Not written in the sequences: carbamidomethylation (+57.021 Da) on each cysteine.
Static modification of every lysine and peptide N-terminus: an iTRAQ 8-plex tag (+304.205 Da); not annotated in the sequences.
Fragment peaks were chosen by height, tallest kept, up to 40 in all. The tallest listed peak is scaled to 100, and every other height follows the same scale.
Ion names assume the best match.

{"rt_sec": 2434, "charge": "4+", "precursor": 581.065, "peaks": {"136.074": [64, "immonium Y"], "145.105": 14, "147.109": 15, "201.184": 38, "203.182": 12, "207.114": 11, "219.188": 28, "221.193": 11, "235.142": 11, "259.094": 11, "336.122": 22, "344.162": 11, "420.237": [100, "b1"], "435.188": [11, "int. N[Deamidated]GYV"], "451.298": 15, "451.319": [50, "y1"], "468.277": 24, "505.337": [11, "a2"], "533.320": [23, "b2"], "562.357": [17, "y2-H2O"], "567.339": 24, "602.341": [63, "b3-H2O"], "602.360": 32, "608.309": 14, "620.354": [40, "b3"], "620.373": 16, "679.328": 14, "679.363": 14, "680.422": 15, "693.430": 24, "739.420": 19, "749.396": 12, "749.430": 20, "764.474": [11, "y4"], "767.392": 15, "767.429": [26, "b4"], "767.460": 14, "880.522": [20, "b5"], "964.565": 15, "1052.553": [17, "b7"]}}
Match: DLSFLN[Deamidated]GYVDQAIEK
Assignment confidence: fairly confident
Modifications: deamidation on N6; Formula: C91[13C]14H165N23[15N]2O33; Organism: Arachis hypogaea; Order not shown by the fragments: N6-G7, Y8-Q11, A12-E14

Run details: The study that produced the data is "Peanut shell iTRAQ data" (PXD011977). This sample is of Arachis hypogaea origin. Conditions of this sample: run type: fraction series; material: shell; extract: high-pH reversed-phase peptide fraction; itraq channels: mixed treatment conditions. The proteins underwent trypsin digestion. Tandem mass spectra were obtained on TripleTOF 5600.